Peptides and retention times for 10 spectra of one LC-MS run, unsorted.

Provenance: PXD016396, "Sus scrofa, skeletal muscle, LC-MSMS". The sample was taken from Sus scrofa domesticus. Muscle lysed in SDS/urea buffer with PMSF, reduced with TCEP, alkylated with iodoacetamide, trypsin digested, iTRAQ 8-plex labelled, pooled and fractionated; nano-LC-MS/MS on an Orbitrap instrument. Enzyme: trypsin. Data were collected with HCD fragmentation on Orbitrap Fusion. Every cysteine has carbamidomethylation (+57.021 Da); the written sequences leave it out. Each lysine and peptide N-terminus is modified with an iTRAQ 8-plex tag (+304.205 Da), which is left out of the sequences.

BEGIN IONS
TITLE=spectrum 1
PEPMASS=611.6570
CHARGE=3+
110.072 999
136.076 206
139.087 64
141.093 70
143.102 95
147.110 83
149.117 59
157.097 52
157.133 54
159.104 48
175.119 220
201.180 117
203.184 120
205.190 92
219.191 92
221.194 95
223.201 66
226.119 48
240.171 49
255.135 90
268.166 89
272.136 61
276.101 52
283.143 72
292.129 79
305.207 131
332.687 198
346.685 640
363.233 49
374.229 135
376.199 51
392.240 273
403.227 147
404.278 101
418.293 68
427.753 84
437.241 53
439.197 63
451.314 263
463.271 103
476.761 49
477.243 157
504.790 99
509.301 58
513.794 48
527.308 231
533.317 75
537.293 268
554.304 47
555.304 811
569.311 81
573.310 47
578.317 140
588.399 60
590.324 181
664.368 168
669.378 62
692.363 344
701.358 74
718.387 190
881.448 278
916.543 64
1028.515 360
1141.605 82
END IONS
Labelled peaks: 175.119 y1 +R, 376.199 y3 +SN, 477.243 y4 +T, 590.324 y5 +I, 718.387 y6 +Q, 881.448 y7 +Y, 1028.515 y8 +F, 1141.605 y9 +I, 392.240 b1 +S, 555.304 b2 +Y, 692.363 b3 +H, 346.685 b3^2, 403.227 b4^2 +I, 476.761 b5^2 +F, 272.136 y2-NH3, 573.310 y5-NH3, 701.358 y6-NH3, 537.293 b2-H2O, 527.308 a2, 664.368 a3, 292.129 YQ internal, 439.197 FYQ internal, 110.072 immonium H, 136.076 immonium Y
Possible peptides:
#1 SYHIFYQITSNR (99%)
tR = 49.2 min

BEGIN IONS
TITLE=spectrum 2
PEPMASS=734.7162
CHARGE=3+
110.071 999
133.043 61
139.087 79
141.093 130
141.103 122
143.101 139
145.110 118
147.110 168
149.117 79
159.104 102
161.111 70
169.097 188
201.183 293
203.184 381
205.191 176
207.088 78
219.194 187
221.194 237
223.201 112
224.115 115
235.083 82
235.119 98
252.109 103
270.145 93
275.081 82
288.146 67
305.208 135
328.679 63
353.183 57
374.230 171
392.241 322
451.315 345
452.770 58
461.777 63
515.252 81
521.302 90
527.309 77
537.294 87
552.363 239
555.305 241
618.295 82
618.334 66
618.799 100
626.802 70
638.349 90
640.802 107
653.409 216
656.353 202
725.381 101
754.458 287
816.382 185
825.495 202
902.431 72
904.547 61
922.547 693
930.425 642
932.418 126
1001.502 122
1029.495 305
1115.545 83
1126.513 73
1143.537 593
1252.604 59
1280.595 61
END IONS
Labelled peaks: 451.315 y1 +K, 552.363 y2 +T, 653.409 y3 +T, 754.458 y4 +T, 825.495 y5 +A, 922.547 y6 +P, 461.777 y6^2, 392.241 b1 +S, 555.305 b2 +Y, 656.353 b3 +T, 816.382 b4 +C, 930.425 b5 +N, 1029.495 b6 +V, 1143.537 b7 +N, 1280.595 b8 +H, 640.802 b8^2, 452.770 y6-H2O^2, 521.302 y7-H2O^2, 537.294 b2-H2O, 638.349 b3-H2O, 1126.513 b7-NH3, 527.309 a2, 902.431 a5, 1001.502 a6, 1115.545 a7, 1252.604 a8, 141.103 PA-CO internal, 169.097 PA internal, 224.115 NH-CO internal, 235.119 HP internal, 252.109 NH internal, 270.145 PAT internal, 275.081 CN internal, 110.071 immonium H, 133.043 immonium C(cam)
Possible peptides:
#1 SYTCNVNHPATTTK (99%)
tR = 24.5 min

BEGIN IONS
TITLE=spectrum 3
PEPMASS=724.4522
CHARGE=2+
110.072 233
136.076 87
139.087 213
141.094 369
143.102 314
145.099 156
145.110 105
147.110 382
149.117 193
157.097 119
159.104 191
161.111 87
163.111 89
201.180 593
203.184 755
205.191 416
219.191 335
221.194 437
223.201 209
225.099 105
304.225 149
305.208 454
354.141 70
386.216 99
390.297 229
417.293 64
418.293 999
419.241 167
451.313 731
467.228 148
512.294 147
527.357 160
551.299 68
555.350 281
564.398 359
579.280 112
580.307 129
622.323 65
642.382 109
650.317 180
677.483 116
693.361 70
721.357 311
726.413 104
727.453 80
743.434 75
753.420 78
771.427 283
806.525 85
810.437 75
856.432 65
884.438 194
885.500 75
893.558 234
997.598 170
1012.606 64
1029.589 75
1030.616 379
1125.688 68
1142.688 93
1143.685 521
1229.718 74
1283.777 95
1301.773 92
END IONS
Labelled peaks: 451.313 y1 +K, 564.398 y2 +L, 677.483 y3 +I, 806.525 y4 +E, 893.558 y5 +S, 1030.616 y6 +H, 418.293 b1 +I, 555.350 b2 +H, 642.382 b3 +S, 771.427 b4 +E, 386.216 b4^2, 997.598 b6 +IL, 1012.606 y6-H2O, 753.420 b4-H2O, 390.297 a1, 527.357 a2, 743.434 a4, 354.141 HSE internal, 110.072 immonium H
Possible peptides:
#1 IHSEILK (99%)
tR = 30.7 min

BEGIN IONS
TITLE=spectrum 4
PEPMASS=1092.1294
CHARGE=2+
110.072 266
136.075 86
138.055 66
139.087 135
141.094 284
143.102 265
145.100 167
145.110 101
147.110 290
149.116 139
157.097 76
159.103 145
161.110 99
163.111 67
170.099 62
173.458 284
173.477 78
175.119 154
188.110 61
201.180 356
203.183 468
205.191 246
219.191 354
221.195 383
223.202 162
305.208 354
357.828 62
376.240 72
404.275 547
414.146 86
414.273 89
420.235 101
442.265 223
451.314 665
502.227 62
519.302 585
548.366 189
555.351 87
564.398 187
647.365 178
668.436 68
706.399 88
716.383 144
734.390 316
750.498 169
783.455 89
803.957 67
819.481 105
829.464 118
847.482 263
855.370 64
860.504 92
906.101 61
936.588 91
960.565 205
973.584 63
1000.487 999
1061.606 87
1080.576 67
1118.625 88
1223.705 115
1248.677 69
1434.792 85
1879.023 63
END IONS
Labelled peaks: 451.314 y1 +K, 564.398 y2 +I, 750.498 y4 +SV, 936.588 y6 +SV, 1223.705 y9 +TGE, 404.275 b1 +V, 519.302 b2 +D, 647.365 b3 +Q, 734.390 b4 +S, 847.482 b5 +I, 960.565 b6 +L, 1061.606 b7 +T, 1118.625 b8 +G, 716.383 b4-H2O, 829.464 b5-H2O, 706.399 a4, 819.481 a5, 442.265 QSIL internal, 305.208 intact tag
Possible peptides:
#1 VDQSILTGESVSVIK (99%)
tR = 55.5 min

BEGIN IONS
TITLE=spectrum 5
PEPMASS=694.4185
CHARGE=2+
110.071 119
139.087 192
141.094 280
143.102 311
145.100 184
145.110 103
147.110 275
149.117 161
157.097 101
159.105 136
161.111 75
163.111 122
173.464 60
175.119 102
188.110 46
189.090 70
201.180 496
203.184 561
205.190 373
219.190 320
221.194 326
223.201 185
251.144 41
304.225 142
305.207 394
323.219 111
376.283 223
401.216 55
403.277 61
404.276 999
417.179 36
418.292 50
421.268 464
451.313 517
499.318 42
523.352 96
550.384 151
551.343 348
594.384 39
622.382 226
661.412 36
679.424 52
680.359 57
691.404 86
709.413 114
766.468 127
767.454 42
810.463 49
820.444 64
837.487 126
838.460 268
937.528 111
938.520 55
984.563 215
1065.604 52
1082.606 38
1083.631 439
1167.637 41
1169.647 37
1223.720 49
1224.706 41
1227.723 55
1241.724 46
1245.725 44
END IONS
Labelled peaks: 451.313 y1 +K, 550.384 y2 +V, 679.424 y3 +E, 766.468 y4 +S, 837.487 y5 +A, 984.563 y6 +F, 404.276 b1 +V, 551.343 b2 +F, 622.382 b3 +A, 709.413 b4 +S, 838.460 b5 +E, 937.528 b6 +V, 661.412 y3-H2O, 691.404 b4-H2O, 820.444 b5-H2O, 376.283 a1, 523.352 a2, 594.384 a3, 810.463 a5
Possible peptides:
#1 VFASEVK (99%)
tR = 40.8 min

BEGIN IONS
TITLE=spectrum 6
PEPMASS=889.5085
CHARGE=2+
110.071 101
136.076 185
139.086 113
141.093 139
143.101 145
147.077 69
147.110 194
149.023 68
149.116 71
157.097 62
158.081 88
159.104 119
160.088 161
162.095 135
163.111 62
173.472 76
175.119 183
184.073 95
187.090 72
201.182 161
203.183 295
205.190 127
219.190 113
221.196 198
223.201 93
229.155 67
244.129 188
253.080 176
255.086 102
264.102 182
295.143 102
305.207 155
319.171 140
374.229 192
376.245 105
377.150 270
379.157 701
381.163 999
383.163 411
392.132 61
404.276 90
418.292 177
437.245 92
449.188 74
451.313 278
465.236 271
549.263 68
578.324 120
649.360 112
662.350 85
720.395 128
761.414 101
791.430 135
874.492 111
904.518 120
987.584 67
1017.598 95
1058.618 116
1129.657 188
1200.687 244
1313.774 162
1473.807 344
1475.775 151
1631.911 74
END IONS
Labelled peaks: 175.119 y1 +R, 319.171 y3 +SG, 549.263 y5 +TE, 662.350 y6 +L, 761.414 y7 +V, 874.492 y8 +I, 987.584 y9 +L, 1058.618 y10 +A, 1129.657 y11 +A, 1200.687 y12 +A, 1313.774 y13 +L, 465.236 b1 +C, 578.324 b2 +L, 649.360 b3 +A, 720.395 b4 +A, 791.430 b5 +A, 904.518 b6 +L, 1017.598 b7 +I, 437.245 a1
Possible peptides:
#1 CLAAALIVLTESGR (99%)
tR = 69.0 min

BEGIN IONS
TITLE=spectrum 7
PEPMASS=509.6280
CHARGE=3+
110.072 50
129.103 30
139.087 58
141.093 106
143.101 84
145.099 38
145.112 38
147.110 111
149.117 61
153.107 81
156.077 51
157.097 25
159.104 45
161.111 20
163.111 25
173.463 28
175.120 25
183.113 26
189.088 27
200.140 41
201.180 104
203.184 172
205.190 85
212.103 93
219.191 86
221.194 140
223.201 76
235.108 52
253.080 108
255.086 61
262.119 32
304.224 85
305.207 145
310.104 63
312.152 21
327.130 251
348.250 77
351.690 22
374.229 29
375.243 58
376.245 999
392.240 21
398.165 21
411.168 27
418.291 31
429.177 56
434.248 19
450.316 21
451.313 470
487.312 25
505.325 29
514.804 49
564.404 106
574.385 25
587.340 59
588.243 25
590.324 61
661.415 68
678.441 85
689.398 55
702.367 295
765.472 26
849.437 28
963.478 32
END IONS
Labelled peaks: 451.313 y1 +K, 564.404 y2 +L, 678.441 y3 +N, 376.245 b1 +A, 587.340 b3 +PN, 702.367 b4 +D, 849.437 b5 +F, 963.478 b6 +N, 661.415 y3-NH3, 348.250 a1, 212.103 PN internal, 262.119 FN internal, 327.130 PND internal
Possible peptides:
#1 APNDFNLK (99%)
tR = 41.6 min

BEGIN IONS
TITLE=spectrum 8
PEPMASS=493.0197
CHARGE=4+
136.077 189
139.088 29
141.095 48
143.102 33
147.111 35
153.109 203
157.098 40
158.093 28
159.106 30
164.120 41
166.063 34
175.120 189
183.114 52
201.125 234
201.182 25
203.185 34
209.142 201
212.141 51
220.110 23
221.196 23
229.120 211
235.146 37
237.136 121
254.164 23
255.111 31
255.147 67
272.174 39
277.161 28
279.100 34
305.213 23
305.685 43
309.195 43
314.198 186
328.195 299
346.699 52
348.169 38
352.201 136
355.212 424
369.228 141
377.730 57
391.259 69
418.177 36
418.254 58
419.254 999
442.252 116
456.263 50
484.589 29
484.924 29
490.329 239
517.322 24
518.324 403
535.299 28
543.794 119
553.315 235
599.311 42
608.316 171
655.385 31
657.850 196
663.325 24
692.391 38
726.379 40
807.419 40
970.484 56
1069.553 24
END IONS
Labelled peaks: 175.120 y1 +R, 272.174 y2 +P, 369.228 y3 +P, 456.263 y4 +S, 553.315 y5 +P, 277.161 y5^2, 355.212 y6^2 +R, 543.794 y9^2 +VYD, 608.316 y10^2 +E, 657.850 y11^2 +V, 726.379 y12^2 +H, 484.589 y12^3, 419.254 b1 +N, 518.324 b2 +V, 655.385 b3 +H, 328.195 b3^2, 377.730 b4^2 +V, 442.252 b5^2 +E, 158.093 y1-NH3, 254.164 y2-H2O, 255.147 y2-NH3, 352.201 y3-NH3, 535.299 y5-H2O, 692.391 y6-NH3, 346.699 y6-NH3^2, 807.419 y7-NH3, 970.484 y8-NH3, 1069.553 y9-NH3, 599.311 y10-H2O^2, 391.259 a1, 490.329 a2, 201.125 VE-CO internal, 209.142 VH-CO internal, 229.120 VE internal, 237.136 VH internal, 279.100 YD internal, 136.077 immonium Y, 305.213 intact tag, 484.924 y12^3 iso1
Possible peptides:
#1 NVHVEVYDRPSPPR (99%)
tR = 29.1 min

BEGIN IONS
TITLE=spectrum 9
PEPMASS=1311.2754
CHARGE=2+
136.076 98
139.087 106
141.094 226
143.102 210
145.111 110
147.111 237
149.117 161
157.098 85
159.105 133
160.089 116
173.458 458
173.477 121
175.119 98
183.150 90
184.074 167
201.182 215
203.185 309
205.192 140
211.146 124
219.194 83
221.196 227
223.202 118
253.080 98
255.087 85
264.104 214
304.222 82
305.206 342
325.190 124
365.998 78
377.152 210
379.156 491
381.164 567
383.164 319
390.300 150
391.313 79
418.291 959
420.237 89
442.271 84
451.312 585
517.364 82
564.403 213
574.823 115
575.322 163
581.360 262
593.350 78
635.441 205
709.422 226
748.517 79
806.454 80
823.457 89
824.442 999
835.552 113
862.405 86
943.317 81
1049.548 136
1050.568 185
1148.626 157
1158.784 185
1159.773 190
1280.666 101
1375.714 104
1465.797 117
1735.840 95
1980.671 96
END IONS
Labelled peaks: 451.312 y1 +K, 564.403 y2 +L, 635.441 y3 +A, 748.517 y4 +I, 835.552 y5 +S, 1158.784 y8 +PLI, 418.291 b1 +I, 581.360 b2 +Y, 709.422 b3 +Q, 824.442 b4 +D, 1049.548 b6 +PQ, 1148.626 b7 +V, 1375.714 b9-NH3, 390.300 a1, 136.076 immonium Y
Possible peptides:
#1 IYQDPQVMLAPLISIALK (99%)
tR = 68.7 min

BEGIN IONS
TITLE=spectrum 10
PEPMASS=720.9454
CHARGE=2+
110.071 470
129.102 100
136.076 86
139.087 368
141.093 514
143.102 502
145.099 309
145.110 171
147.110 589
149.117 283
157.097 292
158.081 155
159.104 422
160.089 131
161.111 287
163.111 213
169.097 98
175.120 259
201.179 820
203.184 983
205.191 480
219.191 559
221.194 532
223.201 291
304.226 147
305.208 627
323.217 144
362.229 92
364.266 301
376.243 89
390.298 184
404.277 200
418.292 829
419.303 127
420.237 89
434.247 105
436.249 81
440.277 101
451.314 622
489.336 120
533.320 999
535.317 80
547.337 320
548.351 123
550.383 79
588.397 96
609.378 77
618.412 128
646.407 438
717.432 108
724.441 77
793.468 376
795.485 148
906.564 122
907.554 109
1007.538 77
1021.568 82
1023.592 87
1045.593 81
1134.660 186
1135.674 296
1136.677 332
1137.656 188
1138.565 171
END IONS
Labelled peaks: 451.314 y1 +K, 550.383 y2 +V, 724.441 y4 +SS, 795.485 y5 +A, 1023.592 y7 +EV, 418.292 b1 +I, 547.337 b2 +E, 646.407 b3 +V, 717.432 b4 +A, 390.298 a1, 618.412 a3
Possible peptides:
#1 IEVASSVK (95%)
tR = 39.8 min